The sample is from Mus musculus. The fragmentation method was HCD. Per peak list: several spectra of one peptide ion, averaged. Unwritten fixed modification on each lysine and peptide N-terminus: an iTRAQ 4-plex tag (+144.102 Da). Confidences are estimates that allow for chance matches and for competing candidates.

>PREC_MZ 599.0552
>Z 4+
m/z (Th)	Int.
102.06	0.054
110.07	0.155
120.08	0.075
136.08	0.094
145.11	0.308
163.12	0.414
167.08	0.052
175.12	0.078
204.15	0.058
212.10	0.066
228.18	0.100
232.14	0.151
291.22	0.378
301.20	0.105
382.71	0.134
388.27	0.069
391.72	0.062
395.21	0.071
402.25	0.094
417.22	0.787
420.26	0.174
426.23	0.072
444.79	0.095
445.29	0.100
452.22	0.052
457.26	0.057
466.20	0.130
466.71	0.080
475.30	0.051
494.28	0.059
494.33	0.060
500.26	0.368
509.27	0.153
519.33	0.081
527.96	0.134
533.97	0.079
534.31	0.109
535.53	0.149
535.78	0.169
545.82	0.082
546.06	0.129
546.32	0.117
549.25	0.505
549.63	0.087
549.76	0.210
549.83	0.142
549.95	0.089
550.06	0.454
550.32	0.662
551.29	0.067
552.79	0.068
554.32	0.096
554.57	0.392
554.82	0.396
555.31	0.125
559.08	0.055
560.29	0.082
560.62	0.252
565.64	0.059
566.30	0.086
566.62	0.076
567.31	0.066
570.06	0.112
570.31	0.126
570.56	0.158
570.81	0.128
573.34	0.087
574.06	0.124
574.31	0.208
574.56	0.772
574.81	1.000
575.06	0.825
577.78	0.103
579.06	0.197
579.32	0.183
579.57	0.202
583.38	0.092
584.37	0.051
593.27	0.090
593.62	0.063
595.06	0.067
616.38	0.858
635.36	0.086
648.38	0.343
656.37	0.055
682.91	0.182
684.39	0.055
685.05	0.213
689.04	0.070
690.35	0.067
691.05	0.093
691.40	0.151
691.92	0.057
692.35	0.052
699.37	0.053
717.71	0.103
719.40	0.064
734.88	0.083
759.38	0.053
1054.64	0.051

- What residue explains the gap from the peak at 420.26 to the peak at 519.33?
  Spacing 99.07 -> valine (V), residue mass 99.07.

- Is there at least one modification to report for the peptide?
  Yes. Present: phosphorylation on S6 and phosphorylation on S8.

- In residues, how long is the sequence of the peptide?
  Its length is 16 residues.

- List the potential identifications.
  - SYVNRS[+79.9663]PS[+79.9663]PNVKPVEK - very high

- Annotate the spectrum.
  291.22 y1 | 420.26 y2 | 519.33 y3 | 616.38 y4 | 444.79 y5++ | 494.33 y6++ | 232.14 b1 | 395.21 b2 | 494.28 b3 | 382.71 b5++ | 466.20 b6++ | 593.27 b12+++ | 402.25 y2-H2O | 682.91 y10-H3PO4++ | 417.22 b6-H3PO4++ | 549.25 b8-H3PO4++ | 204.15 a1 | 574.56 prec-H3PO4++++ | 583.38 internal PNVK | 102.06 immonium E | 136.08 immonium Y | 145.11 tag ion | 445.29 y5++ M+1 | 549.76 b8-H3PO4++ M+1 | 574.81 prec-H3PO4++++ M+1 | 575.06 prec-H3PO4++++ M+2 | 593.62 b12+++ M+1

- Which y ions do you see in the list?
  y1, y2, y3, y4, y5 and y6.

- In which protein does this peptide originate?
  BCLAF1 and THRAP3 family member 3 (Bclaf3, A2AG58), residues 73 to 88.

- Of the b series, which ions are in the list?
  b1, b2, b3, b5, b6 and b12.

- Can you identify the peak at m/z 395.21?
  m/z 395.21: b2, the first 2 residues (SY), charge 1+.